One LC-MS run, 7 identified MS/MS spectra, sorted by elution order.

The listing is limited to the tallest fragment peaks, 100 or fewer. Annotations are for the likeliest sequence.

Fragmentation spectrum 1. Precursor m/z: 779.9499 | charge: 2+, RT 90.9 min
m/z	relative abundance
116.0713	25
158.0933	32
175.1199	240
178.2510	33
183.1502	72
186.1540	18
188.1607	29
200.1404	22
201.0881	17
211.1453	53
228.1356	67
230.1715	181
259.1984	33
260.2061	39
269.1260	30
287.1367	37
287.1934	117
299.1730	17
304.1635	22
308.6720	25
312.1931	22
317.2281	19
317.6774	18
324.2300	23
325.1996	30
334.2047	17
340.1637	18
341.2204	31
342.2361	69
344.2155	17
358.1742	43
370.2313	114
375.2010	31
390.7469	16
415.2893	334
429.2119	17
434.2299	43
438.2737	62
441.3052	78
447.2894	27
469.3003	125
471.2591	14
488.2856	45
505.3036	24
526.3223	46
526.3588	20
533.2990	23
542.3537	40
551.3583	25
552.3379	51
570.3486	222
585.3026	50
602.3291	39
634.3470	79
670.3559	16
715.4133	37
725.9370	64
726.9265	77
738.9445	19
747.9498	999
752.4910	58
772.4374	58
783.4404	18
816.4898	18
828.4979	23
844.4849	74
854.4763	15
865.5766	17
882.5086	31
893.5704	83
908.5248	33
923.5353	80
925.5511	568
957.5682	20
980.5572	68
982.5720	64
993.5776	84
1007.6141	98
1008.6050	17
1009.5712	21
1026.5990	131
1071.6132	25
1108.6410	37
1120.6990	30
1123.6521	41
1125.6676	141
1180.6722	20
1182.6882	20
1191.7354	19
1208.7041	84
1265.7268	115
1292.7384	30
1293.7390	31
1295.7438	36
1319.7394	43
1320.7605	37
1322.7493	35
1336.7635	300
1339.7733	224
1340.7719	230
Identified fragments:
- y1 +R, 175.12
- y2 +E, 304.16
- y3 +A, 375.20
- y4 +L, 488.29
- y5 +N, 602.33
- y6 +I, 715.41
- y7 +I, 828.50
- y8 +P, 925.55
- y9 +T, 1026.60
- y10 +V, 1125.67
- b1 +[TMT6plex]-G, 287.19
- b2 +M[Oxidation], 434.23
- b3 +V, 533.30
- b4 +T, 634.35
- b6 +PI, 844.48
- b7 +I, 957.57
- b8 +N, 1071.61
- y1-NH3, 158.09
- y2-NH3, 287.14
- y3-NH3, 358.17
- y4-NH3, 471.26
- y5-NH3, 585.30
- y8-NH3, 908.52
- y9-NH3, 1009.57
- y10-NH3, 1108.64
- y11-CH4SO, 1208.70
- b2-CH4SO, 370.23
- b3-CH4SO, 469.30
- b4-CH4SO, 570.35
- b7-CH4SO, 893.57
- b8-CH4SO, 1007.61
- b9-CH4SO, 1120.70
- b10-CH4SO, 1191.74
- a1, 259.20
- a3, 505.30
- a6, 816.49
- precursor-CH4SO 2+, 747.95
- internal NLA, 299.17
- internal TPI, 312.19
- internal PII, 324.23
- internal IIN, 341.22
- internal PIIN, 438.27
- internal PIINL, 551.36
- cleaved tag, 230.17
Peptide call: [TMT6plex]-GM[Oxidation]VTPIINLAER
Probability correct: 99%
Also possible: none found
Chemical formula: C65[13C]4H120N17[15N]O20S; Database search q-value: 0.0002

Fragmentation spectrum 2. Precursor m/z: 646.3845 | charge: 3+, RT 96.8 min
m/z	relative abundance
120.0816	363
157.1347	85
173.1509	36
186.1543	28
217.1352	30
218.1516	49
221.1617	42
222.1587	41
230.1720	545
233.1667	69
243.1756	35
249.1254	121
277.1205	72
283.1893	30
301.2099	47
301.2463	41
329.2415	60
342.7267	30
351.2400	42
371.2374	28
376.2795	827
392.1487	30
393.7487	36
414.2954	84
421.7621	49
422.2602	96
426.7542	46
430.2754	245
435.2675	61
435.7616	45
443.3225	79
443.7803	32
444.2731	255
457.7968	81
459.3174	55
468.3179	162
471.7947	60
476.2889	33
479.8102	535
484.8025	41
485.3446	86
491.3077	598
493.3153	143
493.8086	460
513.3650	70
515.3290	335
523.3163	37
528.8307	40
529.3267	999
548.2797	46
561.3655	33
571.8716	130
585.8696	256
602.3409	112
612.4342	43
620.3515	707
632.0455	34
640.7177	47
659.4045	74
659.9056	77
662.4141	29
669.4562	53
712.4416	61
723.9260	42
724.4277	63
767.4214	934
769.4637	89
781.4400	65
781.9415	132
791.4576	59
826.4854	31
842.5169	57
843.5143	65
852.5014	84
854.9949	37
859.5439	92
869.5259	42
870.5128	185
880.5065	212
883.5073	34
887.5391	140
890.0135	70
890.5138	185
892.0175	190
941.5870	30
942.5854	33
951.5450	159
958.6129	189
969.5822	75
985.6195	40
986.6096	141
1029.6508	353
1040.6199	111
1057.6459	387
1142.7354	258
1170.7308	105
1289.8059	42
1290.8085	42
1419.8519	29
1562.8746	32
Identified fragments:
- y1 +K[TMT6plex], 376.28
- y2 +D, 491.31
- y3 +E, 620.35
- y4 +F, 767.42
- y5 +I, 880.51
- y6 +A, 951.55
- b1 +[TMT6plex]-V, 329.24
- b2 +R, 485.34
- b2 2+, 243.18
- b5 2+ +PFG, 393.75
- b6 +T, 887.54
- b6 2+, 444.27
- b7 +V, 986.61
- b7 2+, 493.81
- b8 +A, 1057.65
- b8 2+, 529.33
- b9 +I, 1170.73
- b9 2+, 585.87
- b10 2+ +F, 659.40
- b11 2+ +E, 723.93
- b12 2+ +D, 781.44
- y3-H2O, 602.34
- b2-NH3, 468.32
- b3-NH3 2+, 283.19
- b4-NH3, 712.44
- b5-NH3, 769.46
- b6-H2O, 869.53
- b6-NH3, 870.51
- b6-H2O 2+, 435.27
- b6-NH3 2+, 435.76
- b7-NH3, 969.58
- b7-H2O 2+, 484.80
- b8-NH3, 1040.62
- a1, 301.25
- a6, 859.54
- a7, 958.61
- a8, 1029.65
- a9, 1142.74
- precursor-NH3 3+, 640.72
- internal FE-CO, 249.13
- internal FE, 277.12
- internal FED, 392.15
- imm(F), 120.08
- cleaved tag, 230.17
- b10 2+ M+1, 659.91
- b11 2+ M+1, 724.43
Peptide call: [TMT6plex]-VRPFGTVAIFEDK[TMT6plex]
Probability correct: 99%
Also possible: none found
Chemical formula: C85[13C]8H147N19[15N]2O23; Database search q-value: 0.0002

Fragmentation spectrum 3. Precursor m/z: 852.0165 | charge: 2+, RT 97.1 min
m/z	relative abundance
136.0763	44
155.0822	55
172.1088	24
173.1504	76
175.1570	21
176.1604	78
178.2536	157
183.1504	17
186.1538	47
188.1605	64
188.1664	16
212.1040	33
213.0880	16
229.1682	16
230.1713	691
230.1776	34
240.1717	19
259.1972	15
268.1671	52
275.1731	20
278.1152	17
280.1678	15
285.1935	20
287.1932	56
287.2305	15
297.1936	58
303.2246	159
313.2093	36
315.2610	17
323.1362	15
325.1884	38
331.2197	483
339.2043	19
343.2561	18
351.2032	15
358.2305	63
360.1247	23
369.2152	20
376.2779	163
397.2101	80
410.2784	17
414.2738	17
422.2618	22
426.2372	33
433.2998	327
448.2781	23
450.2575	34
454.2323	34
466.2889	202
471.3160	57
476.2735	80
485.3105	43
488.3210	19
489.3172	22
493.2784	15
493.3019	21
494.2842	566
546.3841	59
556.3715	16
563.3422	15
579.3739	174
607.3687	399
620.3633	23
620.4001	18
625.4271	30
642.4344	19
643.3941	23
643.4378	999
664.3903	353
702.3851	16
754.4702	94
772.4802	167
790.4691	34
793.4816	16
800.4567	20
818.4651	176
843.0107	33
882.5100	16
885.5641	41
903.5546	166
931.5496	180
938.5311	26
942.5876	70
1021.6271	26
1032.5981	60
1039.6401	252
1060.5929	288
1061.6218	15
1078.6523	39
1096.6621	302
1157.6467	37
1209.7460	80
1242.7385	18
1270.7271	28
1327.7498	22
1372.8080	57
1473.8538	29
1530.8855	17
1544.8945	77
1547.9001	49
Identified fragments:
- y1 +K[TMT6plex], 376.28
- y2 +G, 433.30
- y3 +L, 546.38
- y4 +P, 643.44
- y5 +E, 772.48
- y6 +L, 885.56
- y7 +G, 942.59
- y8 +P, 1039.64
- y9 +G, 1096.66
- y10 +L, 1209.75
- y11 +Y, 1372.81
- b1 +[TMT6plex]-T, 331.22
- b2 +Y, 494.28
- b3 +L, 607.37
- b4 +G, 664.39
- b6 +PG, 818.47
- b7 +L, 931.55
- b8 +E, 1060.59
- b9 +P, 1157.65
- b10 +L, 1270.73
- b11 +G, 1327.75
- y4-H2O, 625.43
- y5-H2O, 754.47
- y8-H2O, 1021.63
- y9-H2O, 1078.65
- b2-H2O, 476.27
- b6-H2O, 800.46
- a1, 303.22
- a2, 466.29
- a3, 579.37
- a6, 790.47
- a7, 903.55
- a8, 1032.60
- a10, 1242.74
- precursor-H2O 2+, 843.01
- internal GP, 155.08
- internal GPG, 212.10
- internal LGP, 268.17
- internal LGPG, 325.19
- internal PGLE, 397.21
- imm(Y), 136.08
- cleaved tag, 230.17
Peptide call: [TMT6plex]-TYLGPGLEPLGK[TMT6plex]
Probability correct: 99%
Also possible: none found
Chemical formula: C74[13C]8H133N15[15N]2O21; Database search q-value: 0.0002

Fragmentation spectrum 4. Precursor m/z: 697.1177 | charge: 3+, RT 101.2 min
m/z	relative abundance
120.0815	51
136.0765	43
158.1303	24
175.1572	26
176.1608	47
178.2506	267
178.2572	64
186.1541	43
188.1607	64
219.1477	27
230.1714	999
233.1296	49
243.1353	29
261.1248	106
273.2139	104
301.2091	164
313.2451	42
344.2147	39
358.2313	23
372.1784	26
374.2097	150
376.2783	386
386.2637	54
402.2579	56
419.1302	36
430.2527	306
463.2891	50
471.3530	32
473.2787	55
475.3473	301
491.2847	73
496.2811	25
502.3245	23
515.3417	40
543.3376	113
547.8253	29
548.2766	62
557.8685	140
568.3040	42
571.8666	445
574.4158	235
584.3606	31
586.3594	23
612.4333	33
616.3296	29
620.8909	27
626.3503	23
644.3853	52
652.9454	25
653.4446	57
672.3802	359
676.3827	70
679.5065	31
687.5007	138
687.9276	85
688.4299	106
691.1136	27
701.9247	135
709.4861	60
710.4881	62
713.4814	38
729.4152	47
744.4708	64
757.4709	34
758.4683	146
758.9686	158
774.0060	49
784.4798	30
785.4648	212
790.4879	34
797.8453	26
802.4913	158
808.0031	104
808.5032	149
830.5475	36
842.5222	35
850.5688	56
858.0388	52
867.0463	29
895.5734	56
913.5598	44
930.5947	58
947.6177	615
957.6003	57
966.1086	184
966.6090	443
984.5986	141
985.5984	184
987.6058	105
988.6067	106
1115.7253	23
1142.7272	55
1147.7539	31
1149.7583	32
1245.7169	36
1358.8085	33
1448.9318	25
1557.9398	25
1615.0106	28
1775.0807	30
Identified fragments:
- y1 +K[TMT6plex], 376.28
- y2 +V, 475.35
- y3 +V, 574.42
- y4 +L, 687.50
- y5 +Y, 850.57
- y6 +P, 947.62
- y7 2+ +K[TMT6plex], 652.95
- y8 2+ +L, 709.49
- y9 2+ +E, 774.01
- y10 2+ +I, 830.55
- b1 +[TMT6plex]-A, 301.21
- b2 +E, 430.25
- b3 +I, 543.34
- b4 +E, 672.38
- b5 +L, 785.46
- b6 +K[TMT6plex], 1142.73
- b6 2+, 571.87
- b8 2+ +PY, 701.92
- b9 2+ +L, 758.47
- b10 +V, 1615.01
- b10 2+, 808.00
- y6-NH3, 930.59
- a1, 273.21
- a2, 402.26
- a3, 515.34
- a4, 644.39
- a5, 757.47
- precursor-H2O 3+, 691.11
- internal PY-CO, 233.13
- internal EI, 243.14
- internal PY, 261.12
- internal EIE, 372.18
- internal PYL, 374.21
- internal LK[TMT6plex], 471.35
- internal PYLV, 473.28
- internal IELK[TMT6plex], 713.48
- imm(Y), 136.08
- cleaved tag, 230.17
- b9 2+ M+1, 758.97
- b10 2+ M+1, 808.50
Peptide call: [TMT6plex]-AEIELK[TMT6plex]PYLVVK[TMT6plex]
Probability correct: 99%
Also possible: none found
Chemical formula: C91[13C]12H172N17[15N]3O24; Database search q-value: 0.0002

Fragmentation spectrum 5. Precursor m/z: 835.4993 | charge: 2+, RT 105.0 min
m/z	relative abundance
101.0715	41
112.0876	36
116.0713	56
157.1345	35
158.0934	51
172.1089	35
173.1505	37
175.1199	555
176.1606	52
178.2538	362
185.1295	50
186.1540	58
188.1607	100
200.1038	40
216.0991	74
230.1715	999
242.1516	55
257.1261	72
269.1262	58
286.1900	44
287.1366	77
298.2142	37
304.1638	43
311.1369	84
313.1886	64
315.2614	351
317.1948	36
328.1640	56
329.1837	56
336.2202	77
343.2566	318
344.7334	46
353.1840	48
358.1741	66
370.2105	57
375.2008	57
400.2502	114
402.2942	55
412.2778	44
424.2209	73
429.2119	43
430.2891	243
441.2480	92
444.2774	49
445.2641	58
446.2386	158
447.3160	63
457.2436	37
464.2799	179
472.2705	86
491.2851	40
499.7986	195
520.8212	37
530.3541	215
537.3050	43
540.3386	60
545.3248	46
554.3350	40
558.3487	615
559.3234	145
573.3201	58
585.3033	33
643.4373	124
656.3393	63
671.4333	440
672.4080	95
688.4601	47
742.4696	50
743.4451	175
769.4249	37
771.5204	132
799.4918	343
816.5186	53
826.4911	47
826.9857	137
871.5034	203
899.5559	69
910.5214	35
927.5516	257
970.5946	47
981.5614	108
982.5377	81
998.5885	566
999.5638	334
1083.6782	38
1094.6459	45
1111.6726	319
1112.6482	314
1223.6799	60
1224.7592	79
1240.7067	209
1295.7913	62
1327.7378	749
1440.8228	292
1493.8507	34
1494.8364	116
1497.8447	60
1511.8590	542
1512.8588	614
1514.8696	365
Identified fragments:
- y1 +R, 175.12
- y2 +E, 304.16
- y3 +A, 375.20
- y4 +A, 446.24
- y5 +I, 559.32
- y6 +I, 672.41
- y7 +A, 743.45
- y8 +Q, 871.50
- y9 +Q, 999.56
- y10 +L, 1112.65
- y11 +Q, 1240.71
- y12 +S, 1327.74
- b1 +[TMT6plex]-L, 343.26
- b2 +S, 430.29
- b3 +Q, 558.35
- b4 +L, 671.43
- b5 +Q, 799.49
- b6 +Q, 927.55
- b7 +A, 998.59
- b8 +I, 1111.67
- b9 +I, 1224.76
- b10 +A, 1295.79
- y1-NH3, 158.09
- y2-NH3, 287.14
- y3-NH3, 358.17
- y4-NH3, 429.21
- y9-NH3, 982.54
- y9-H2O 2+, 491.29
- y11-NH3, 1223.68
- b2-H2O, 412.28
- b3-H2O, 540.34
- b6-NH3, 910.52
- b7-NH3, 981.56
- b8-NH3, 1094.65
- a1, 315.26
- a2, 402.29
- a3, 530.35
- a4, 643.44
- a6, 899.56
- a7, 970.59
- a8, 1083.68
- precursor-H2O 2+, 826.49
- precursor-NH3 2+, 826.99
- internal AI-CO, 157.13
- internal QA-CO, 172.11
- internal AI, 185.13
- internal QA, 200.10
- internal SQ, 216.10
- internal QL, 242.15
- internal QQ, 257.13
- internal AII, 298.21
- internal QAI, 313.19
- internal QQA, 328.16
- internal SQL, 329.18
- internal QLQ, 370.21
- internal LQQA, 441.25
- internal SQLQ, 457.24
- imm(Q), 101.07
- imm(R-NH3), 112.09
- cleaved tag, 230.17
Peptide call: [TMT6plex]-LSQLQQAIIAAER
Probability correct: 99%
Also possible: none found
Chemical formula: C70[13C]4H129N20[15N]O22; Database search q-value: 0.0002

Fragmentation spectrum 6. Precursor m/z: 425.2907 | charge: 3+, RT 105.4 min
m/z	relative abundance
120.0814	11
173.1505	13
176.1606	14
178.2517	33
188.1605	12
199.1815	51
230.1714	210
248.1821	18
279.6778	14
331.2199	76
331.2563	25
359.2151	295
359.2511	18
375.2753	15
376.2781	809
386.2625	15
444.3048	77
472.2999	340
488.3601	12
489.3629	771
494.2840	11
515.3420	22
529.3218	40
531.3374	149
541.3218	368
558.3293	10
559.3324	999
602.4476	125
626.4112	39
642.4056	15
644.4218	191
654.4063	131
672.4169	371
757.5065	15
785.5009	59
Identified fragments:
- y1 +K[TMT6plex], 376.28
- y2 +L, 489.36
- y3 +L, 602.45
- b1 +[TMT6plex]-E, 359.22
- b2 +L, 472.30
- b3 +S, 559.33
- b4 +L, 672.42
- b5 +L, 785.50
- y1-NH3, 359.25
- b3-H2O, 541.32
- b4-H2O, 654.41
- a1, 331.22
- a2, 444.30
- a3, 531.34
- a4, 644.42
- a5, 757.51
- cleaved tag, 230.17
Peptide call: [TMT6plex]-ELSLLLK[TMT6plex]
Probability correct: 90%
Also possible: [TMT6plex]-EISLLLK[TMT6plex] (prob. 10%)
Chemical formula: C54[13C]8H110N10[15N]2O15; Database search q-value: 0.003

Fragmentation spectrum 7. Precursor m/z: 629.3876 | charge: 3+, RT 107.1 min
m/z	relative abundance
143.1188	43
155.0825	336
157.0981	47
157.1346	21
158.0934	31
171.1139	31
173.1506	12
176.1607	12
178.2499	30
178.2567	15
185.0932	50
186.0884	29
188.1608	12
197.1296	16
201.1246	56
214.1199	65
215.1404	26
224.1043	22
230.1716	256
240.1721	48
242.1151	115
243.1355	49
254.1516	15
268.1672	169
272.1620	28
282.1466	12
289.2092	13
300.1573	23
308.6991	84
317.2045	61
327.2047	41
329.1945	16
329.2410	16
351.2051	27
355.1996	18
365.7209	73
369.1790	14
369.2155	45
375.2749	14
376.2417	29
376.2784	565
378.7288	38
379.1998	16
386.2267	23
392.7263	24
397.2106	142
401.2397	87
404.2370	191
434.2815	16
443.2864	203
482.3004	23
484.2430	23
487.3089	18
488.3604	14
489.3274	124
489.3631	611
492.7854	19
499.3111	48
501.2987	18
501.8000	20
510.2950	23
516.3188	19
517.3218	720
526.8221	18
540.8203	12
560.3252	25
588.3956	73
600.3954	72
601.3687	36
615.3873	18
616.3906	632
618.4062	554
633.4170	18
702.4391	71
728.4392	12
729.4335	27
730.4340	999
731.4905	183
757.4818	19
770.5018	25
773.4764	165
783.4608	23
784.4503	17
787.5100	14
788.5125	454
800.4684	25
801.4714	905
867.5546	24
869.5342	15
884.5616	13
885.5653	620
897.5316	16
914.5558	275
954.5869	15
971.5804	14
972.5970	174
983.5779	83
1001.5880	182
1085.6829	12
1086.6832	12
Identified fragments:
- y1 +K[TMT6plex], 376.28
- y2 +L, 489.36
- y3 +E, 618.41
- y4 +L, 731.49
- y5 +G, 788.51
- y6 +P, 885.57
- y6 2+, 443.29
- y7 +S, 972.60
- y8 +L, 1085.68
- b1 +[TMT6plex]-S, 317.20
- b2 +S, 404.24
- b3 +L, 517.32
- b4 +V, 616.39
- b5 +N, 730.43
- b6 +A, 801.47
- b7 +L, 914.56
- b8 +S, 1001.59
- y3-H2O, 600.40
- y5-H2O, 770.50
- y6-H2O, 867.55
- y6-H2O 2+, 434.28
- y7-H2O, 954.59
- b2-H2O, 386.23
- b3-H2O, 499.31
- b6-H2O, 783.46
- b6-NH3, 784.45
- b7-NH3, 897.53
- b8-H2O, 983.58
- a1, 289.21
- a2, 376.24
- a3, 489.33
- a4, 588.40
- a5, 702.44
- a6, 773.48
- internal GL-CO, 143.12
- internal PG, 155.08
- internal SP-CO, 157.10
- internal NA-CO, 158.09
- internal GL, 171.11
- internal SP, 185.09
- internal NA, 186.09
- internal SL, 201.12
- internal VN, 214.12
- internal LE-CO, 215.14
- internal SPG-H2O, 224.10
- internal SPG, 242.12
- internal LE, 243.14
- internal ALS-H2O, 254.15
- internal PGL, 268.17
- internal ALS, 272.16
- internal GLE-H2O, 282.15
- internal GLE, 300.16
- internal LVN, 327.20
- internal LSPG, 355.20
- internal ALSP, 369.22
- internal PGLE, 397.21
- internal PGLEL, 510.30
- cleaved tag, 230.17
- y8 M+1, 1086.68
Peptide call: [TMT6plex]-SSLVNALSPGLELK[TMT6plex]
Probability correct: 99%
Also possible: none found
Chemical formula: C79[13C]8H150N18[15N]2O25; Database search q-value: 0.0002

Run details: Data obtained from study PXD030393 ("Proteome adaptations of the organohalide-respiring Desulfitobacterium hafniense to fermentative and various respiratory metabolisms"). The sample comes from Desulfitobacterium hafniense DCB-2. Digest: trypsin. The measurements used Orbitrap Fusion Lumos as the mass spectrometer and HCD for fragmentation.